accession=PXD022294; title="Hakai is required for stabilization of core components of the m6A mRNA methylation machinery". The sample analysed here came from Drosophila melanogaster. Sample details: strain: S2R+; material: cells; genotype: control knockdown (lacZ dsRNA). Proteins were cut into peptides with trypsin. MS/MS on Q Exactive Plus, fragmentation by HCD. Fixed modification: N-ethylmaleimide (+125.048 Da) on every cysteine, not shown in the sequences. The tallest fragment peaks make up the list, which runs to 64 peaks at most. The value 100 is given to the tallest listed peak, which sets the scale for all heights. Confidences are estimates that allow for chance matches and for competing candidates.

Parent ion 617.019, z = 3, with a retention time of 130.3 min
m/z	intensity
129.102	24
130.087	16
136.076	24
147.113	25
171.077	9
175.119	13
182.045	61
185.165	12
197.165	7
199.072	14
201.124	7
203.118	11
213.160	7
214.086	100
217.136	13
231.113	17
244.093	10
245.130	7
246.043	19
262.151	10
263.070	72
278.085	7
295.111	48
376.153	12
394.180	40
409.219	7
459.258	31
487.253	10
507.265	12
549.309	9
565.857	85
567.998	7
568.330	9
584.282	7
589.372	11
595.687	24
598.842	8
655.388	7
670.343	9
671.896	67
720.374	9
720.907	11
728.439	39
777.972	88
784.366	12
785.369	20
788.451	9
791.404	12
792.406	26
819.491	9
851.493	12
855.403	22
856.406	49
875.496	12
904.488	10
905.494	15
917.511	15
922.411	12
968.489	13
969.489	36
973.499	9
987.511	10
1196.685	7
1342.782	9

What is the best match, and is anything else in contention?
FM[+15.9949]VLPDKRPIINYVK, probability 99%

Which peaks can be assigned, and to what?
y13^2 = 777.972; y9^2 = 565.857; y11^2 = 671.896; b2 = 295.111; b3 = 394.180; y12^2 = 728.439; y1 = 147.113; y1-H2O = 129.102; p-CH4SO^3 = 595.687; Y immonium = 136.076; b2-CH4SO = 231.113; y1-NH3 = 130.087; b4 = 507.265; y14^2 = 851.493; b12^2 = 720.907; y4^2 = 262.151; y14-CH4SO^2 = 819.491; y14^3 13C = 568.330; y11 = 1342.782; y14^3 = 567.998